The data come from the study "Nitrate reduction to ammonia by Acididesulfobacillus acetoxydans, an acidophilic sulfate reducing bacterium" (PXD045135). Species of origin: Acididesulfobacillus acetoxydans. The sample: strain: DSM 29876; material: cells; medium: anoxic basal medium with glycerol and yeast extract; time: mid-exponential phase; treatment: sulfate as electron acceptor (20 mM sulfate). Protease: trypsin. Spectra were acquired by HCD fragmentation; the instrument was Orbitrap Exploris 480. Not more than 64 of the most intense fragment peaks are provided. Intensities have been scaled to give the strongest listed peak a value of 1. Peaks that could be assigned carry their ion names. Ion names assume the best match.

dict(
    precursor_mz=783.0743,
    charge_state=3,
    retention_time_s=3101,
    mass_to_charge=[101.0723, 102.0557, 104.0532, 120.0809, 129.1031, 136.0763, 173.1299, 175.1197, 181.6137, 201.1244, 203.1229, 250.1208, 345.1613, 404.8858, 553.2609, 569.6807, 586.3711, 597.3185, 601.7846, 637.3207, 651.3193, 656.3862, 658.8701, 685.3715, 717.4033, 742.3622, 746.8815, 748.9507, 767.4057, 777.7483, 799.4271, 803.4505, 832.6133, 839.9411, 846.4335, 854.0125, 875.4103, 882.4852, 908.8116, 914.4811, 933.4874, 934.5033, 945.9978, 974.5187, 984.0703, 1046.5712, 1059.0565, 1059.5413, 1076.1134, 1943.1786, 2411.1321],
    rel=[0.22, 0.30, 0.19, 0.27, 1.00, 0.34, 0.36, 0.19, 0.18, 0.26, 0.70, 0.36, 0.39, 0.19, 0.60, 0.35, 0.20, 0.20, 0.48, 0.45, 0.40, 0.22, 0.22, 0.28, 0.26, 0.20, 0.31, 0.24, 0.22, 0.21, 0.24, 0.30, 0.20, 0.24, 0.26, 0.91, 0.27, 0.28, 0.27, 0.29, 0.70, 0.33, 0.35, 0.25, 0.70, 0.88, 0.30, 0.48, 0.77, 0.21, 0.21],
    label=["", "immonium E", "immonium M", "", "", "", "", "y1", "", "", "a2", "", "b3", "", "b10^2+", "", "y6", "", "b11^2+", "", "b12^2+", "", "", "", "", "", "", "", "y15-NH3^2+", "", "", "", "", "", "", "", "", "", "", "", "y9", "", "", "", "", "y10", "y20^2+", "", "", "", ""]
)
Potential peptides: {"MVNIAMHGHNPVLSEMVVAAAR": "90%"}
Chemical formula: C100H167N31O28S3
Calculated mass: 2346.1759 Da
Error: +10.7 ppm
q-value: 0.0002
Organism: Acididesulfobacillus acetoxydans
Stretches of unproven order: M1-V2, I4-N10, S14-M16, V17-A21